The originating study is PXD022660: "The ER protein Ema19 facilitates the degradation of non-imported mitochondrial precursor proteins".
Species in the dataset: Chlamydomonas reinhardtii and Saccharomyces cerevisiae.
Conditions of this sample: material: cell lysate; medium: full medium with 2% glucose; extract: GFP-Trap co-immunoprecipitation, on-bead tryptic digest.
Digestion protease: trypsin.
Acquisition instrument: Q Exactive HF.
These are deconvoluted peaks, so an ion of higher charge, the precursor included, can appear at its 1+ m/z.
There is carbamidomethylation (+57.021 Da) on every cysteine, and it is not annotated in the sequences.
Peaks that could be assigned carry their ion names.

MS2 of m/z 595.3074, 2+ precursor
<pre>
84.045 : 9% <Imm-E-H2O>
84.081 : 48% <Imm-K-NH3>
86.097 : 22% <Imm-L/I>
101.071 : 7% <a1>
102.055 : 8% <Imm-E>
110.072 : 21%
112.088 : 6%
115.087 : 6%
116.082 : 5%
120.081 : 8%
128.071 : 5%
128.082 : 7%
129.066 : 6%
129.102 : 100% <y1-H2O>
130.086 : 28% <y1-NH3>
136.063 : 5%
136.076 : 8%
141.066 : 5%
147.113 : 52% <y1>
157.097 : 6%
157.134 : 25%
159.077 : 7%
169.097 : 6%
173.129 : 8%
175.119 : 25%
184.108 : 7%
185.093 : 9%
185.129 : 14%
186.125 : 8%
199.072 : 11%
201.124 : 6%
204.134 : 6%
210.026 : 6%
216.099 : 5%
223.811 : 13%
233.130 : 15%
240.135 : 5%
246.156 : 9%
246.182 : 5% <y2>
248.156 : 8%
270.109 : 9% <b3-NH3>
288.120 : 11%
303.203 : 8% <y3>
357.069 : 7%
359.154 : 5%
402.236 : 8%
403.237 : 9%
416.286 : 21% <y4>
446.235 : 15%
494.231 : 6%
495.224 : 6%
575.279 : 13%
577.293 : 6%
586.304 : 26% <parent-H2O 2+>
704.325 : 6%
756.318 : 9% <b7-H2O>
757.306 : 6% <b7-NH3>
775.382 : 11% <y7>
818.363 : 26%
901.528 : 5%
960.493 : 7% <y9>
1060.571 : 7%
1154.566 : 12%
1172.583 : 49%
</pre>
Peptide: QTGKDEDLGVK
Match confidence: high
Lower-ranked matches: none close
Modified residues: none
Formula: C49H84N14O20
Theoretical neutral mass: 1188.5986 Da
Mass error: +1.4 ppm
Explained intensity: 44%
Bonds covered: 6 of 10
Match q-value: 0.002
From protein: WD repeat-containing protein JIP5 (JIP5, Q06214)